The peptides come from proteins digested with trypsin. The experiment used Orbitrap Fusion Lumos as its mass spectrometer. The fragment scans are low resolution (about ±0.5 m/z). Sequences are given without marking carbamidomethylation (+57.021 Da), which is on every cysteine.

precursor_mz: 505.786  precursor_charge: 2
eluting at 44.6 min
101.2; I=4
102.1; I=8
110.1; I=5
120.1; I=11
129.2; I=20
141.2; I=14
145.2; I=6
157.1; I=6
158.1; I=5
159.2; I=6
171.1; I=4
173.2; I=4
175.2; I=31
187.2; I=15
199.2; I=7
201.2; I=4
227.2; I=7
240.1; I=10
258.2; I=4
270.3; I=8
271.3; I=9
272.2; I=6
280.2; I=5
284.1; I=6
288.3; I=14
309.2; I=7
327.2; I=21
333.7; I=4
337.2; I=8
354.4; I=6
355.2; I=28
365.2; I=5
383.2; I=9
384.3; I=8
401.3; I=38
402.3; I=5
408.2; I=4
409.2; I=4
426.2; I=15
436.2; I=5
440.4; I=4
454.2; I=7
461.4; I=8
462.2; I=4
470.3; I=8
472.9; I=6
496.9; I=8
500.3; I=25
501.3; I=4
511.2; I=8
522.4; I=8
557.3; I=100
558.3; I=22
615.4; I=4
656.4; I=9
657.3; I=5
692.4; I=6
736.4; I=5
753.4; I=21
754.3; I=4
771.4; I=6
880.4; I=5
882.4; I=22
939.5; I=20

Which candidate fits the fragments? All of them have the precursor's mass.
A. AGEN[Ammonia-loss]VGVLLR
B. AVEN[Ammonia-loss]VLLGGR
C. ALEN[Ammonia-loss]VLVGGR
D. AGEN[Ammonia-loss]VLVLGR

A (AGEN[Ammonia-loss]VGVLLR).

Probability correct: 0.90
Annotated peaks: 557.3 y5, 401.3 y3, 175.2 y1, 355.2 b4, 500.3 y4, 558.3 y5 13C, 882.4 y8, 327.2 a4, 753.4 y7, 129.2 b2, 939.5 y9, 426.2 a5, 288.3 y2, 240.1 b3-H2O, 271.3 y2-NH3, 656.4 y6, 383.2 y3-H2O, 511.2 b6, 470.3 y9++, 337.2 b4-H2O, 454.2 b5, 157.1 y1-H2O, 436.2 b5-H2O, 402.3 y3 13C, 657.3 y6 13C, 736.4 y7-NH3, 258.2 b3, 101.2 a2, 754.3 y7 13C, 501.3 y4 13C